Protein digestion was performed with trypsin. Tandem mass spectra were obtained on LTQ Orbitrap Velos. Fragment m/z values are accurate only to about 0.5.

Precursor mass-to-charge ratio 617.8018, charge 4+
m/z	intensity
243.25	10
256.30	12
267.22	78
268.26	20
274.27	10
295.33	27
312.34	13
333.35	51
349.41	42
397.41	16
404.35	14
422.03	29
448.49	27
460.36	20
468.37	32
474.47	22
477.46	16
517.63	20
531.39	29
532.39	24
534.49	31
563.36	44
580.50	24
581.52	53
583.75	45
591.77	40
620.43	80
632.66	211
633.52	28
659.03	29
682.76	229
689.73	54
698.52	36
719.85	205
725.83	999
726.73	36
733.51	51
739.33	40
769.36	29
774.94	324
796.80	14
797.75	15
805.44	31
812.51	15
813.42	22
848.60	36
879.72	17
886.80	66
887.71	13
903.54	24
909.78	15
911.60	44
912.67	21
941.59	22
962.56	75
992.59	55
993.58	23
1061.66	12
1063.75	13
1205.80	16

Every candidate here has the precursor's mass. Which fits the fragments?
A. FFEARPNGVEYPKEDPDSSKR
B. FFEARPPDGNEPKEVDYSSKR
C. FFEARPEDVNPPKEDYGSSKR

FFEARPEDVNPPKEDYGSSKR (C). b and y ion matches: 12 for A, 8 for B and 23 for C.

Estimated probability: 0.99
Peak labels:
- 534.49: y5
- 941.59: y8
- 583.75: y10++
- 632.66: y11++
- 682.76: y18+++
- 725.83: y19+++
- 295.33: b2
- 992.59: b8
- 267.22: a2
- 719.85: y19-NH3+++ or y19-H2O+++
- 993.58: b8 iso1